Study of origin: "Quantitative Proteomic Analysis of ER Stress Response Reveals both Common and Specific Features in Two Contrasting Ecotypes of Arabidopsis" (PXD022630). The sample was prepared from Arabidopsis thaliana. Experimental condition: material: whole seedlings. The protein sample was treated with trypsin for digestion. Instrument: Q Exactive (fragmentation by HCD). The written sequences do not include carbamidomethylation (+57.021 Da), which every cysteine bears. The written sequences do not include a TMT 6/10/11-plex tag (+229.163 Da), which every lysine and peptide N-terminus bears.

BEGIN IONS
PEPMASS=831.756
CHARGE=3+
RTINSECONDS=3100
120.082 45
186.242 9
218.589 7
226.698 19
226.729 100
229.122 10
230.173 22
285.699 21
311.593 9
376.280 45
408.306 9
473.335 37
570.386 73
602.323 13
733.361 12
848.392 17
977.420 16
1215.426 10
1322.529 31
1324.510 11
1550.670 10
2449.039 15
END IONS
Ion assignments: 120.082 Imm-F | 229.122 int. DL | 230.173 tag ion | 285.699 y3^2 | 376.280 y1 | 473.335 y2 | 570.386 y3 | 602.323 b3 | 733.361 b4 | 848.392 b5 | 977.420 b6 | 1322.529 b9 | 1550.670 b11
Proposed peptide: WGEMDEDDDLDFLLPPK [99%]
Modifications: only the fixed ones
Elemental formula: C107[13C]8H171N21[15N]2O36S
Calculated mass: 2492.2187 Da
Intensity explained: 65%
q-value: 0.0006
Residues the ladder does not order: W1-E3, L10-D11, F12-L14